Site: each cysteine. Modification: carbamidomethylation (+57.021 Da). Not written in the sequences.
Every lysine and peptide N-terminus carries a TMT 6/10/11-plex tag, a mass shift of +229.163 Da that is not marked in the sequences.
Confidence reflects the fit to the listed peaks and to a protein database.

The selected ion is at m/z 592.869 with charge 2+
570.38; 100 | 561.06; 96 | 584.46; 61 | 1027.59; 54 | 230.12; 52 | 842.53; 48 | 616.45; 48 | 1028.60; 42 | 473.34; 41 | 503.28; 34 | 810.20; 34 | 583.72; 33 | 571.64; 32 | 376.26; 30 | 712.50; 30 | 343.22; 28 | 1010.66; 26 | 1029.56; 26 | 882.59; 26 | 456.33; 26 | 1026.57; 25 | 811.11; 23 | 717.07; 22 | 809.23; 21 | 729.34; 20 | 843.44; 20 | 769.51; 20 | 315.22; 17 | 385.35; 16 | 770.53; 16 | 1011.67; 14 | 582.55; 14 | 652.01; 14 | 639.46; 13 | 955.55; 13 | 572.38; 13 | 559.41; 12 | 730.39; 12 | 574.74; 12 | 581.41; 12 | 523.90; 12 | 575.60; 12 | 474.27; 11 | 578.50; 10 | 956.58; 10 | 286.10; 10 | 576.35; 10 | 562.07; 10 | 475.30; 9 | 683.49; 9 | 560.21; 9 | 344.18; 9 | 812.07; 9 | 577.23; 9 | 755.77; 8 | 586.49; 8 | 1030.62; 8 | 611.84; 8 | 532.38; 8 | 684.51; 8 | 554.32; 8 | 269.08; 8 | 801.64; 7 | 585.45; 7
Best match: LLQQGLQR
Confidence: high, 99%
Other candidates: none
Calculated monoisotopic mass: 1183.7240 Da
Intensity explained: 26%
Bond coverage: 6 of 7
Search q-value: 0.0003
Protein match: Ubinuclein-2 (UBN2, Q6ZU65)
Organism: Homo sapiens
Precursor neutral mass: 1183.723 Da
Residues whose order the peaks leave open: none
Identified fragments:
315.22 → a1
343.22 → b1
456.33 → b2
473.34 → y4
474.27 → y4 M+1
583.72 → precursor-H2O 2+
712.50 → b4
729.34 → y6
730.39 → y6 M+1
769.51 → b5
842.53 → y7
843.44 → y7 M+1
882.59 → b6
1010.66 → b7
1011.67 → b7 M+1

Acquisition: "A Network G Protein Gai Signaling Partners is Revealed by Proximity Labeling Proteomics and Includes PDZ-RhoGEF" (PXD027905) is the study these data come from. Sample species: Homo sapiens. The proteins had been digested by trypsin. Precursors were fragmented using CID; instrument: Orbitrap Fusion. Low-resolution MS/MS; allow 0.5 m/z on fragment masses.